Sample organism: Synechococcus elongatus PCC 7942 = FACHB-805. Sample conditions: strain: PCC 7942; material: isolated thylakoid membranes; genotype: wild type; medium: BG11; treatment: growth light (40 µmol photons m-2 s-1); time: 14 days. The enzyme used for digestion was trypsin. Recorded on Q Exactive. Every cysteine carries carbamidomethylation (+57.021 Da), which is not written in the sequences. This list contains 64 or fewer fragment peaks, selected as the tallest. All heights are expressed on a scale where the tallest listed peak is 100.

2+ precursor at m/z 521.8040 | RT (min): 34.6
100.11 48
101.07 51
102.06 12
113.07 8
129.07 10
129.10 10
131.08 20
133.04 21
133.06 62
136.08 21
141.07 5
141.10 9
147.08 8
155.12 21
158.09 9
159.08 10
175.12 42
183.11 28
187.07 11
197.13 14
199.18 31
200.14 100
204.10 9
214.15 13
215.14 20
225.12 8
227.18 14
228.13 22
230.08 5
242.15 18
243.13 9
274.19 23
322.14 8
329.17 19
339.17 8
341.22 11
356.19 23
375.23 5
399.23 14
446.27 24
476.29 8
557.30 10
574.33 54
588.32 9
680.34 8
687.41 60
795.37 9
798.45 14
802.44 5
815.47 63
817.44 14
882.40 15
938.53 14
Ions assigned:
- 101.07: imm Q
- 158.09: y1-NH3
- 175.12: y1
- 200.14: a2
- 214.15: int. LQ-CO
- 228.13: b2
- 242.15: int. LQ
- 274.19: y2
- 339.17: b3-NH3
- 356.19: b3
- 375.23: y3
- 399.23: y7-H2O++
- 446.27: y4
- 557.30: y5-NH3
- 574.33: y5
- 687.41: y6
- 798.45: y7-NH3
- 815.47: y7
Hits:
1. NLQIQATVR (confidence 0.99)
Mods: none
Formula: C44H79N15O14
Error: +0.3 ppm
Explained intensity: 51%
Backbone bonds with an ion: 7 of 8
Protein: DUF3352 domain-containing protein (Synpcc7942_0614, Q31QM3)
Taxon: Synechococcus elongatus
Precursor neutral mass: 1041.593 Da
Order taken from the database: N1-L2